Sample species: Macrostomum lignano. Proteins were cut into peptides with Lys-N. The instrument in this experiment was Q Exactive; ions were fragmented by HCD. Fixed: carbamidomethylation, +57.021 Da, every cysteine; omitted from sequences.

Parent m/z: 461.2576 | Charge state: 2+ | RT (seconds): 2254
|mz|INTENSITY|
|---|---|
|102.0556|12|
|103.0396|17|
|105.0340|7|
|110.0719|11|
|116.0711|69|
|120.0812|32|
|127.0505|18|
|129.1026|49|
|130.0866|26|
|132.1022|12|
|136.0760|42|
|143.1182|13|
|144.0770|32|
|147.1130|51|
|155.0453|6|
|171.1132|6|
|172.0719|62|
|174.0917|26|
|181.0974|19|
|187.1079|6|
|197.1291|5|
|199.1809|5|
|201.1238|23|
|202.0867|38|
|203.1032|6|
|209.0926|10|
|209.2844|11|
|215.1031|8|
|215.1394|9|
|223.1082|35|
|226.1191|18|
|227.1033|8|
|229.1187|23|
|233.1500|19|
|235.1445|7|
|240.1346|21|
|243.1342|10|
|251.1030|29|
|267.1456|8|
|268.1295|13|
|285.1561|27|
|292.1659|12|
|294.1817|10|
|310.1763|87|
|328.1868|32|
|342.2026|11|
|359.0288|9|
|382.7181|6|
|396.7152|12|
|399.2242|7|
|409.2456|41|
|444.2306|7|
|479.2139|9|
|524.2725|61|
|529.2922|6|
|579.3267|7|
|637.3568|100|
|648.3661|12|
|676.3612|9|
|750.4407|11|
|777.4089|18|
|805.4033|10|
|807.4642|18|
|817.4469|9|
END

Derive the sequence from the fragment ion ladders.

The uncharged mass of the precursor at m/z 461.2576 (2+) is 920.501 Da.

The y-ion series, read from the C-terminus, with a start of 19.018 (water plus a proton):
y1 147.1130: +128.0952 = K
y2 310.1763: +163.0633 = Y
y3 409.2456: +99.0693 = V
y4 524.2725: +115.0269 = D
y5 637.3568: +113.0843 = L/I
y6 750.4407: +113.0839 = L/I
y7 807.4642: +57.0235 = G
What remains between the final y ion and the whole peptide (MH+)? 114.04 = N

Here is the b series, read from the N-terminus and starting from a proton (1.007):
b2 172.0719: +171.0646 = a gap that may be G + N (this step gives no order)
b3 285.1561: +113.0842 = L/I

The peptide in the match is NGLLDVYK, at 920.497 Da by calculation. The ladders do not distinguish L from I.

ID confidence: high
Identified fragments: y1 (147.11) | y2 (310.18) | y3 (409.25) | y4 (524.27) | y5 (637.36) | y6 (750.44) | y7 (807.46) | b2 (172.07) | b3 (285.16) | y1-H2O (129.10) | y1-NH3 (130.09) | y2-H2O (292.17) | b2-NH3 (155.05) | b3-H2O (267.15) | b3-NH3 (268.13) | a2 (144.08) | internal GL-CO (143.12) | internal GL (171.11) | internal DV-CO (187.11) | internal LD-CO (201.12) | internal DV (215.10) | internal LD (229.12) | internal LDV (328.19) | internal LLD (342.20) | internal GLLD (399.22) | immonium Y (136.08)